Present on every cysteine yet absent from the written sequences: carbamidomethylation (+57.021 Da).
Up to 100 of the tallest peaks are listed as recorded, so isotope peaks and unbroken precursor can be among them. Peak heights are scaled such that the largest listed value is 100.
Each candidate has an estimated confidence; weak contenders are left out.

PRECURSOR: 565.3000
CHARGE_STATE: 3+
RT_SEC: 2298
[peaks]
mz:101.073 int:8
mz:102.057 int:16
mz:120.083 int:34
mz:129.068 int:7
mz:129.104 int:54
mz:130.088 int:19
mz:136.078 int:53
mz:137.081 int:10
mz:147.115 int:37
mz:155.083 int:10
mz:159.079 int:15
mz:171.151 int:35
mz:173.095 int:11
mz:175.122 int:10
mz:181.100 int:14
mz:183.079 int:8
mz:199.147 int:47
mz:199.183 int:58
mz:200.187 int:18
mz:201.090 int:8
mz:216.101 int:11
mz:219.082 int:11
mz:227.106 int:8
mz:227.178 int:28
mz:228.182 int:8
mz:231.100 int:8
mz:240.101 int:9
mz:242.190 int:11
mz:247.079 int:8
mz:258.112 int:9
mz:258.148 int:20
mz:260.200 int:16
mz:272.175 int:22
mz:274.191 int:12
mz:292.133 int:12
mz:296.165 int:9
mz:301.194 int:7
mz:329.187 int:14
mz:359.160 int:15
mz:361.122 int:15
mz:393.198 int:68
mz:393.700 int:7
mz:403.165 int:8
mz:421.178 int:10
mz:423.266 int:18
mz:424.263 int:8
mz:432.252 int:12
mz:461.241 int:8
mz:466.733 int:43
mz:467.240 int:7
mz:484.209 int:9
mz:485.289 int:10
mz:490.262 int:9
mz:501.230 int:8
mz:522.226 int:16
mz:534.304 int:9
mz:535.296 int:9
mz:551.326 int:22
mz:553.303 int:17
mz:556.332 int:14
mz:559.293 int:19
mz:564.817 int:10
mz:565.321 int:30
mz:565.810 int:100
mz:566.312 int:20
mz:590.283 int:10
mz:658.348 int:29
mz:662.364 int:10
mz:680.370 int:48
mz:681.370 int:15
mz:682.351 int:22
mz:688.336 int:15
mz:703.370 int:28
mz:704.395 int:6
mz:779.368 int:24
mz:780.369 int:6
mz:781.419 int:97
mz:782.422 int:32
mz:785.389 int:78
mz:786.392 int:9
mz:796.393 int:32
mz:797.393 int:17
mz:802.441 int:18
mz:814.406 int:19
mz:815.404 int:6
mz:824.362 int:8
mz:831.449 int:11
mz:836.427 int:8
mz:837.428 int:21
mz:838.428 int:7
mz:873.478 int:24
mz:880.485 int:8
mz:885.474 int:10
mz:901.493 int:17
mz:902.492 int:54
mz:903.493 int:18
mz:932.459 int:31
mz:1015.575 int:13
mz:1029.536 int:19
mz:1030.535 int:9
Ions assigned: 101.07 -> imm(Q), 102.06 -> a1, 129.10 -> y1-H2O, 130.09 -> y1-NH3, 136.08 -> imm(Y), 137.08 -> imm(Y) iso1, 147.12 -> y1, 173.10 -> a2, 183.08 -> b2-H2O, 201.09 -> b2, 242.19 -> y2-H2O, 260.20 -> y2, 296.17 -> b3-H2O, 359.16 -> int. TEQ, 403.17 -> int. EQY-H2O, 421.18 -> int. EQY, 423.27 -> y3, 424.26 -> b4-H2O, 522.23 -> int. TEQY, 534.30 -> y4-NH3, 551.33 -> y4, 553.30 -> b5-H2O, 559.29 -> parent-H2O^3, 662.36 -> y5-H2O, 680.37 -> y5, 681.37 -> y5 iso1, 682.35 -> b6-H2O, 781.42 -> y6, 782.42 -> y6 iso1, 796.39 -> b7-H2O, 797.39 -> b7-H2O iso1, 814.41 -> b7, 815.40 -> b7 iso1, 880.49 -> y7
Best hit: EALKEENVTEQYIK - 0.99
Mods: none
Elemental formula: C74H120N18O27
Share of listed intensity explained: 35%
Bonds covered: 8 of 13
Protein's organism: Carnobacterium divergens
Observed mass: 1692.878 Da
Residues whose order the peaks leave open: E1-A2, L3-N7
Looks chimeric with: DMNLPEPSTK (2+, m/z 566.28): 247.08 -> b2, 361.12 -> b3, 432.25 -> y4, 658.35 -> y6, 885.47 -> y8

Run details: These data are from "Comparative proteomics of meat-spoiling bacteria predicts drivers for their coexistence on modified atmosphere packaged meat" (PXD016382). Experimental condition: material: bacterial cells; medium: meat simulation medium; time: exponential growth phase. Digestion enzyme: trypsin. These are HCD spectra acquired on Q Exactive HF-X.